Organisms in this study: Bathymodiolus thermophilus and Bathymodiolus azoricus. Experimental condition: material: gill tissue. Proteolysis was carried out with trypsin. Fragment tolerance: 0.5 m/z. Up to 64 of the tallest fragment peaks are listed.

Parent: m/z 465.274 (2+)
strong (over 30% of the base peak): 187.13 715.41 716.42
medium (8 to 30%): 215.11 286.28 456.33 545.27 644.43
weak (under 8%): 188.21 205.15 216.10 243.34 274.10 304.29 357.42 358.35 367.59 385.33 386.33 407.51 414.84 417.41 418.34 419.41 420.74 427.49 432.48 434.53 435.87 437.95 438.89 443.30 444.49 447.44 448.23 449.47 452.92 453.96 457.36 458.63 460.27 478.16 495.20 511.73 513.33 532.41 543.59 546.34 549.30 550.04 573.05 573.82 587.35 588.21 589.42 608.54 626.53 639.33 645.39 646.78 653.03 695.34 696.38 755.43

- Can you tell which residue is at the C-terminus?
  The residue is arginine (R).

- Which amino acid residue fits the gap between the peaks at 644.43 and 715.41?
  The gap comes to 70.98. The residue that fits is alanine (A), residue mass 71.04.

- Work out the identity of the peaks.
  187.13 -> a2; 215.11 -> b2; 286.28 -> b3; 304.29 -> y2; 385.33 -> b4; 386.33 -> b4 13C; 414.84 -> y7²⁺; 417.41 -> y3; 418.34 -> y3 13C; 456.33 -> precursor-H2O²⁺; 513.33 -> b5; 545.27 -> y4; 546.34 -> y4 13C; 644.43 -> y5; 645.39 -> y5 13C; 715.41 -> y6; 716.42 -> y6 13C

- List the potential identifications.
  TIAVQIER [secure, 99%]

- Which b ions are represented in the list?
  b2, b3, b4 and b5.

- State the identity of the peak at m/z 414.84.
  You are looking at y7²⁺ at m/z 414.84, which corresponds to the last 7 residues (IAVQIER), charge 2+.

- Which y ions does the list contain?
  y2, y3, y4, y5, y6 and y7.